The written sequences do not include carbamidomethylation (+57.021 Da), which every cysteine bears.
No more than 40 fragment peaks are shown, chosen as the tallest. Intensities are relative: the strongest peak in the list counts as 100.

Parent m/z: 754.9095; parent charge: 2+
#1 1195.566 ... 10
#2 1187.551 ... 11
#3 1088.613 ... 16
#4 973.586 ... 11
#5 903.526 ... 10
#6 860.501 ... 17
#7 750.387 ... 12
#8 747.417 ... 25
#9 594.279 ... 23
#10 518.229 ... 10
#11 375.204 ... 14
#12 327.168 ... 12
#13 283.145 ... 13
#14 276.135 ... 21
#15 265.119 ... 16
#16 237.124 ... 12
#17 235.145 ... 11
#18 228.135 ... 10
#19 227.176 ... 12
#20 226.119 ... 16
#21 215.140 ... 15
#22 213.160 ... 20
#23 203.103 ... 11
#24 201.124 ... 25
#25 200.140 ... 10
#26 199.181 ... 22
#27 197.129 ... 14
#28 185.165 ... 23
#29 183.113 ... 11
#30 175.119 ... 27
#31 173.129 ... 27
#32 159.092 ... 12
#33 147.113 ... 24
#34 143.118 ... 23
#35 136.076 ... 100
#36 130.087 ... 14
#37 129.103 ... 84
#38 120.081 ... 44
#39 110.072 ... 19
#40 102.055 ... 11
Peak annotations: y(6) = 747.417 | y(7) +L = 860.501 | y(8) +L = 973.586 | y(9) +D = 1088.613 | b(4)-H2O = 518.229 | a(1) = 102.055 | a(2) = 265.119 | imm(Y) = 136.076
ID: EYKDLLYQIRPA (0.90)
Mods: none | Molecular formula: C70H109N17O20 | Monoisotopic mass: 1507.8035 Da | Precursor mass error: +0.6 ppm | Explained intensity: 25% | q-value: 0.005 | Specificity: one end was not made by the enzyme | Residues whose order the peaks leave open: E1-K3, Y7-A12

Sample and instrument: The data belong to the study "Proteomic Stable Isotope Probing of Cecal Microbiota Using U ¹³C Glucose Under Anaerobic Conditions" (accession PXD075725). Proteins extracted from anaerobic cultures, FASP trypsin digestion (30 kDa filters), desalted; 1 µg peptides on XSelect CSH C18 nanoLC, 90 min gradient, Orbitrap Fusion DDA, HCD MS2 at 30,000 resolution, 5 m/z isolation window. The sample: organism: mouse cecal microbiota; treatment: 100% U-13C glucose labelling; medium: deoxygenated M9 medium with 0.3 g/L sodium thioglycolate; setting: anaerobic incubation. Proteins were cut into peptides with trypsin. Which instrument and fragmentation? Orbitrap Fusion Lumos and HCD.